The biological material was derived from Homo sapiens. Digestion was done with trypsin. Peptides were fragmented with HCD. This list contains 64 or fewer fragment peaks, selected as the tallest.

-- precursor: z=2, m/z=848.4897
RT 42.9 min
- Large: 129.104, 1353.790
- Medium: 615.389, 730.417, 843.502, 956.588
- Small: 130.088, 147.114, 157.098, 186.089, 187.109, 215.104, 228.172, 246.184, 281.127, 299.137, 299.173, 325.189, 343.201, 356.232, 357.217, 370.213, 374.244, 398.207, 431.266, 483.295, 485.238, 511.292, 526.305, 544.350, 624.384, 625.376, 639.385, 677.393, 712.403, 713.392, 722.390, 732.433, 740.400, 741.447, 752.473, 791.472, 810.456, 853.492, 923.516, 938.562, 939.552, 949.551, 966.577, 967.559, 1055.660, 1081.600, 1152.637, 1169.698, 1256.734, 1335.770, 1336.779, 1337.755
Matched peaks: y1 +K at 147.114 | y2 +V at 246.184 | y3 +Q at 374.244 | y4 +G at 431.266 | y5 +L at 544.350 | y6 +A at 615.389 | y7 +N(+0.98) at 730.417 | y8 +I at 843.502 | y9 +L at 956.588 | y10 +V at 1055.660 | y11 +N at 1169.698 | y12 +S at 1256.734 | y13 +P at 1353.790 | y13^2+ at 677.393 | y14^2+ +K at 741.447 | b2 +DV at 215.104 | b3 +K at 343.201 | b7 at 740.400 | b8 +L at 853.492 | b9 +I at 966.577 | b10 +N(+0.98) at 1081.600 | b11 +A at 1152.637 | y1-18 at 129.104 | y1-17 at 130.088 | y2-18 at 228.172 | y3-18 at 356.232 | y3-17 at 357.217 | y7-17 at 713.392 | y9-17 at 939.552 | y13-18 at 1335.770 | y14-18^2+ at 732.433 | b3-18 at 325.189 | b7-18 at 722.390 | b9-17 at 949.551 | a2 at 187.109 | a7 at 712.403 | internal GQ at 186.089 | internal PSN-18 at 281.127 | internal PSN at 299.137 | internal LGQ at 299.173 | internal ALGQ at 370.213 | internal PSNV at 398.207 | internal PSNVL at 511.292 | y13-18 isotope at 1336.779
Candidates, best first:
  DVKPSNVLIN(+0.98)ALGQVK, probability 0.99
Modifications: deamidation on N10; Calculated mass: 1694.9567 Da; Precursor error: +4.8 ppm; From protein: Dual specificity mitogen-activated protein kinase kinase 6 (MAP2K6, P52564); Position in protein: 179-194; Organism: Homo sapiens; Precursor neutral mass: 1694.965 Da